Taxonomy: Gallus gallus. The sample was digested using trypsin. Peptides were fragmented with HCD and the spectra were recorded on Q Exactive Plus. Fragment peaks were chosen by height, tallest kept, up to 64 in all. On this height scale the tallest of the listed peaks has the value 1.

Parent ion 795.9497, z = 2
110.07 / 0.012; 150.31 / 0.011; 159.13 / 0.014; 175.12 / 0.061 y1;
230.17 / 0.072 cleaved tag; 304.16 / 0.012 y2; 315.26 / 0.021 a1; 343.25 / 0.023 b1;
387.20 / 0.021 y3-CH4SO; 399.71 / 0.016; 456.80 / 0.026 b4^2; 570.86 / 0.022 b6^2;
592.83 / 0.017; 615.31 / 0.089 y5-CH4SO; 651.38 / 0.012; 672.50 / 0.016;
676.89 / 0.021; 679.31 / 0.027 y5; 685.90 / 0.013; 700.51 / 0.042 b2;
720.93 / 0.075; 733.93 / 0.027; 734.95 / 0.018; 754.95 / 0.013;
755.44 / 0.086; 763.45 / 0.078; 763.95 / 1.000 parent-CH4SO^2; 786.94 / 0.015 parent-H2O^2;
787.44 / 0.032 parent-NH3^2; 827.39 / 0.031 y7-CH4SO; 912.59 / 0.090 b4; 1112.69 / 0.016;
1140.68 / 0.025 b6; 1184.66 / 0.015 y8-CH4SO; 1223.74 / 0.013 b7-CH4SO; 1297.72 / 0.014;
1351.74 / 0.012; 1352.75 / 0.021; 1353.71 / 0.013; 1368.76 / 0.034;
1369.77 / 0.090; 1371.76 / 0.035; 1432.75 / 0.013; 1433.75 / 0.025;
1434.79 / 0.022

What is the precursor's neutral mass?
Applying (m/z − 1.00728) × 2 yields 1589.885 Da.

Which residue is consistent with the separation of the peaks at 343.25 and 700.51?
Observed difference: 357.26. Matching residue: lysine (K) with a TMT 6/10/11-plex tag. Residue mass: 357.26.

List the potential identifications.
  [+229.1629]-LK[+229.1629]PDVEM[+15.9949]ER - 0.99

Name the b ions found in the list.
b1, b2, b4 and b6.